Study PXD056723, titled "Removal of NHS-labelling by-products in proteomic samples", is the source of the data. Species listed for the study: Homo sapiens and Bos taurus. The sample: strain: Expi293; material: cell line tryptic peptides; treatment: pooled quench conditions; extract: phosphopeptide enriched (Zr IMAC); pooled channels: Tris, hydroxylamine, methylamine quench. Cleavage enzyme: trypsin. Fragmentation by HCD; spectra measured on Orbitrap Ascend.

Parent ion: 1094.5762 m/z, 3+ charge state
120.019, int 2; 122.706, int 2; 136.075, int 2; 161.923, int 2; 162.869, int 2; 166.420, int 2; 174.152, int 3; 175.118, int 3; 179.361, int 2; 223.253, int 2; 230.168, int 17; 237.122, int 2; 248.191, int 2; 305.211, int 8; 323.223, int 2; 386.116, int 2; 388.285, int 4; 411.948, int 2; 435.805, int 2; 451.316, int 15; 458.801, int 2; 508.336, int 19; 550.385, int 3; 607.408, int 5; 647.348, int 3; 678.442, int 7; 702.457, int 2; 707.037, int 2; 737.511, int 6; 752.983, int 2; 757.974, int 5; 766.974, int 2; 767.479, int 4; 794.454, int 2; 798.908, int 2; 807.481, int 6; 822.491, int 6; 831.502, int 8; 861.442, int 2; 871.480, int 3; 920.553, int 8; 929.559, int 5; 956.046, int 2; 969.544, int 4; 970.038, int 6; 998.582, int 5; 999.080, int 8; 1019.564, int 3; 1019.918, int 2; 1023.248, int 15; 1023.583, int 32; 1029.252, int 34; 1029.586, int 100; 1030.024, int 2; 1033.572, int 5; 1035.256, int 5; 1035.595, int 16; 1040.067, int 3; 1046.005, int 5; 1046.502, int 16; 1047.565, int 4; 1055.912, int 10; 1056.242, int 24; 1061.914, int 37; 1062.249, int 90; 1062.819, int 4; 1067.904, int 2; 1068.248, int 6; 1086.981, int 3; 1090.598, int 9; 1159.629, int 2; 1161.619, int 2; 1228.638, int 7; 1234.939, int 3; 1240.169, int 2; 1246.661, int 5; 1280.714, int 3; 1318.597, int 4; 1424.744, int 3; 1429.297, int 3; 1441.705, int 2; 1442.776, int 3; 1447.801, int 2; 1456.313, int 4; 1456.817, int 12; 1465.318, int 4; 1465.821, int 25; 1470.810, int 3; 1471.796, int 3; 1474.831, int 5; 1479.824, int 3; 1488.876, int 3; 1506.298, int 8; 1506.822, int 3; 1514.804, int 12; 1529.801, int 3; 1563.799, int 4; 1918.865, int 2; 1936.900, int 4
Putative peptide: (tmtpro)-K(tmtpro)FS(ph)K(tmtpro)EEPVSS(ph)GPEEAVGK(tmtpro)
Confidence: 75%
Alternatives: (tmtpro)-K(tmtpro)FS(ph)K(tmtpro)EEPVS(ph)SGPEEAVGK(tmtpro), 25%
The site of the modification is ambiguous.
Source protein: Nucleolar protein 56 (NOP56, O00567)
Observed mass: 3280.707 Da
Identified fragments for the leading candidate: 451.316 is y1 | 508.336 is y2 | 607.408 is y3 | 678.442 is y4 | 807.481 is y5 | 1033.572 is y7 | 1090.598 is y8 | 737.511 is b1 | 871.480 is b6^2 | 969.544 is b8^2 | 1159.629 is y9-98 | 1246.661 is y10-98 | 1442.776 is y12-98 | 757.974 is b5-98^2 | 822.491 is b6-98^2 | 920.553 is b8-98^2 | 1047.565 is b10-98^2 | 1023.583 is a3 | 1061.914 is parent-98^3 | 305.211 is whole tag | 970.038 is b8^2+i | 1062.249 is parent-98^3+i